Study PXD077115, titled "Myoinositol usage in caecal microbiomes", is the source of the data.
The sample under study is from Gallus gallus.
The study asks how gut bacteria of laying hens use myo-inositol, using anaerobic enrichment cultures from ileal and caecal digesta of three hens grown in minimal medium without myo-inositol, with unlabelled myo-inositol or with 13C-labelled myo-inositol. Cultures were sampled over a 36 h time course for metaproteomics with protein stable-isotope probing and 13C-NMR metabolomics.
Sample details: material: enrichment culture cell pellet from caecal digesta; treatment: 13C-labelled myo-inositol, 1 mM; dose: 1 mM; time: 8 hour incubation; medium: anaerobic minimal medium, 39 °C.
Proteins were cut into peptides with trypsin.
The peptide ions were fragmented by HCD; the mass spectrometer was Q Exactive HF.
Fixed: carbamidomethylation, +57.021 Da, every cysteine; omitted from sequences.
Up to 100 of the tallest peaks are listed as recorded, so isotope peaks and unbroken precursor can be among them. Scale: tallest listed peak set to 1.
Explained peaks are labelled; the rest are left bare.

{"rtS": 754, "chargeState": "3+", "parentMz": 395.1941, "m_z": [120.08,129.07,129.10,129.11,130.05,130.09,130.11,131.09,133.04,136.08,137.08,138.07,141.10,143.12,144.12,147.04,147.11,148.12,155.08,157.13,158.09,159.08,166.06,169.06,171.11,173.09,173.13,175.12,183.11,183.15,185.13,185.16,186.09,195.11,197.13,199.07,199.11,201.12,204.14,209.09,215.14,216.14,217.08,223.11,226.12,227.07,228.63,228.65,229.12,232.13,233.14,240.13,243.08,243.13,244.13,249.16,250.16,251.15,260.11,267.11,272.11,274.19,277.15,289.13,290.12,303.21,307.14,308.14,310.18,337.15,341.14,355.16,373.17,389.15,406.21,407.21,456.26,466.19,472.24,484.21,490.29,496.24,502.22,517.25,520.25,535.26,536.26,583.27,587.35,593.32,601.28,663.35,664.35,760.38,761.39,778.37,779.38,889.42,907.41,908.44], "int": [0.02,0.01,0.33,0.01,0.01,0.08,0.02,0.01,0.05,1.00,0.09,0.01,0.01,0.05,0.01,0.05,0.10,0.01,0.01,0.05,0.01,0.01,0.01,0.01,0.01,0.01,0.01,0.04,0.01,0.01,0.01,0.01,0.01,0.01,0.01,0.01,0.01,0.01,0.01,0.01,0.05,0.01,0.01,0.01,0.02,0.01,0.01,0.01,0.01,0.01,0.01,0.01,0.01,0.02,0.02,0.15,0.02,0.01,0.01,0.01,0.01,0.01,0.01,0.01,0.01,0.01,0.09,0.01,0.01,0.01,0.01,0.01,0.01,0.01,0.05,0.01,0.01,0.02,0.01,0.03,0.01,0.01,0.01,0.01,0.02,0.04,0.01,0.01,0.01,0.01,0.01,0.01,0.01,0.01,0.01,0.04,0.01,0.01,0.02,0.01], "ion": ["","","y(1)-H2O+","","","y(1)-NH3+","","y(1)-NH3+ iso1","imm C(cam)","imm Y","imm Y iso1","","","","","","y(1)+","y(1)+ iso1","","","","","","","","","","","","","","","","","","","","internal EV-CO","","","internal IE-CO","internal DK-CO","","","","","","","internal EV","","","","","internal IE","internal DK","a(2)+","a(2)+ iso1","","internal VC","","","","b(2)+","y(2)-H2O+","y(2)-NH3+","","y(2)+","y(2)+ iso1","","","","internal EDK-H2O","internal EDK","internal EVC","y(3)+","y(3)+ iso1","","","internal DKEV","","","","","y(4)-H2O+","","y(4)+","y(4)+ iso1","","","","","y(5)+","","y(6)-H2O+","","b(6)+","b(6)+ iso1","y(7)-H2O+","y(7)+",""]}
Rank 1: YIEDKEVCK (very strong)
Modifications: only the fixed ones
Chemical formula: C51H82N12O18S
Monoisotopic mass: 1182.5591 Da
Error: +1.2 ppm
Share of listed intensity explained: 76%
Bond coverage: 6 of 8
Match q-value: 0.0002
Order not shown by the fragments: Y1-I2, E3-D4